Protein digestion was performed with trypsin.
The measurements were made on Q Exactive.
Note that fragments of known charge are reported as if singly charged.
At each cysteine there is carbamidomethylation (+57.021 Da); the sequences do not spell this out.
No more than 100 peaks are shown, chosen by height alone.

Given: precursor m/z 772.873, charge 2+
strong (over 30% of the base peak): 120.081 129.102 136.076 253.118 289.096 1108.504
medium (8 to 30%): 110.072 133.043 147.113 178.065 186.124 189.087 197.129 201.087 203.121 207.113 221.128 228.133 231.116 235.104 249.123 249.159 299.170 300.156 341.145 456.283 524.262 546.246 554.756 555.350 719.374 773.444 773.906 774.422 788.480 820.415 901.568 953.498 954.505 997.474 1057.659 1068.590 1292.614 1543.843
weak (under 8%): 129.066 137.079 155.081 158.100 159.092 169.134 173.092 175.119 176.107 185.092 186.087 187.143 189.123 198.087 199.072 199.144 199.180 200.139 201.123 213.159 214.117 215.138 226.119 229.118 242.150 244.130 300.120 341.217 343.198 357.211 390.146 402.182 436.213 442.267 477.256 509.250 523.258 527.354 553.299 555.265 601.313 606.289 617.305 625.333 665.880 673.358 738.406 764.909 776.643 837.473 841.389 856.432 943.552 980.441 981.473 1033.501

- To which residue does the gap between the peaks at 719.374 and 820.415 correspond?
  The observed gap, 101.041, agrees with the residue mass of threonine (T), 101.048.

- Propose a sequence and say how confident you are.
  FTNKDITCQIAYA (99%)

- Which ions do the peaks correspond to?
  253.118 -> y2 | 249.123 -> b2 | 606.289 -> b5 | 719.374 -> b6 | 820.415 -> b7 | 980.441 -> b8 | 1108.504 -> b9 | 554.756 -> b9^2 | 1292.614 -> b11 | 231.116 -> b2-H2O | 546.246 -> b9-NH3^2 | 221.128 -> a2 | 357.211 -> internal KDI | 402.182 -> internal CQI | 120.081 -> imm F | 133.043 -> imm C(cam) | 136.076 -> imm Y | 137.079 -> imm Y isotope

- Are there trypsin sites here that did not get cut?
  1, after K4.

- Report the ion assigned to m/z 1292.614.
  At m/z 1292.614: b11, corresponding to the first 11 residues (FTNKDITCQIA), charge 1+.

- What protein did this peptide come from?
  Large ribosomal subunit protein uL18 (NEMVEDRAFT_v1g236834, A7S1I9), residues 55 to 67.